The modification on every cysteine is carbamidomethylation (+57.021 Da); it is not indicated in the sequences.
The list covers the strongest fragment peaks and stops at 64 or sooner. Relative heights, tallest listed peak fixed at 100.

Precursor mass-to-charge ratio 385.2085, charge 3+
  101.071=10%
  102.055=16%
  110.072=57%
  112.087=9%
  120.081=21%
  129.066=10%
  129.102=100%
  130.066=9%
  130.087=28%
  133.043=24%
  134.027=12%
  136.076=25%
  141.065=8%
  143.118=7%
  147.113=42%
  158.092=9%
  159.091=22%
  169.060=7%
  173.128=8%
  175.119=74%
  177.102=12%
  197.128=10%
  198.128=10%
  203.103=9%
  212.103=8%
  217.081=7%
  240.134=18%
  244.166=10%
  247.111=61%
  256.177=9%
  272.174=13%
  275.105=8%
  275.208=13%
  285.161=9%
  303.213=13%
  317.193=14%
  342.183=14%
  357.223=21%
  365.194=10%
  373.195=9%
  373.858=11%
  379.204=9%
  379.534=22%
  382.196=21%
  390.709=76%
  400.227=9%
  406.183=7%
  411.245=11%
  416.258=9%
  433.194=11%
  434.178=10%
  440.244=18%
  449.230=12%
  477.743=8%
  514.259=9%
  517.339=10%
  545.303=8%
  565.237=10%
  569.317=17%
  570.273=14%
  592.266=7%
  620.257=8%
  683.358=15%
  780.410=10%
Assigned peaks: 147.113 = y1; 275.208 = y2; 517.339 = y4; 129.102 = y1-18; 130.087 = y1-17; 169.060 = b2-17; 433.194 = b4-18; 434.178 = b4-17; 620.257 = b5-17; 101.071 = a1; 158.092 = a2; 379.204 = parent-18^3; 379.534 = parent-17^3; 102.055 = imm(E); 110.072 = imm(H); 159.091 = imm(W)
Rank 1: QGQHWLEKK, 0.90
PTMs: none | Mass error: -0.3 ppm | Intensity explained: 33% | Organism: Mus musculus | Measured neutral mass: 1152.604 Da

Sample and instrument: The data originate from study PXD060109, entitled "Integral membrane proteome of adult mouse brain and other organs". The specimen is from Mus musculus. Sample conditions: genotype: wild type; material: lung; extract: integral membrane fraction (carbonate-extracted); time: adult. Proteins were cut into peptides with trypsin.